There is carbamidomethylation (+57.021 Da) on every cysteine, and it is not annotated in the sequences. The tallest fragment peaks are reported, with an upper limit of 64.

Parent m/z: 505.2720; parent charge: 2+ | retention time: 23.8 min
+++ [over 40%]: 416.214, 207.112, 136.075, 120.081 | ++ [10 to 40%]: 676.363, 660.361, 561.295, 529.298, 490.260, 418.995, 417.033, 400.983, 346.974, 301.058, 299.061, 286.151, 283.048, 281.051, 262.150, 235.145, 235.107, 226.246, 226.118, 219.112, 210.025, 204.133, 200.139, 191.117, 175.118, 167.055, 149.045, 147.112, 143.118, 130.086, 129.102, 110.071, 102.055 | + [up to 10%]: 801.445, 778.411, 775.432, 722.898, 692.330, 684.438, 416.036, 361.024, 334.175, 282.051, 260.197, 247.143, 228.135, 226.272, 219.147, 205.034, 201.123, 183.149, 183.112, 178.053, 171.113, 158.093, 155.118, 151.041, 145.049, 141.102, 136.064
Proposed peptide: AYVFLPDGK
Confidence: 99%
Not ruled out: nothing close
Formula: C49H72N10O13; Theoretical neutral mass: 1008.5280 Da; Error: +1.4 ppm; Explained intensity: 37%; Bonds covered: 6 of 8; Order taken from the database: A1-Y2, P6-D7
Labelled peaks: immonium Y (136.075), y4+ (416.214), immonium F (120.081), a2+ (207.112), y1-H2O+ (129.102), b2+ (235.107), y1+ (147.112), y2+ (204.133), y6+ (676.363), y5+ (529.298), y1-NH3+ (130.086), y7+ (775.432), b3+ (334.175)

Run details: Proteins were proteolysed with trypsin. For these measurements the instrument was Orbitrap Exploris 480.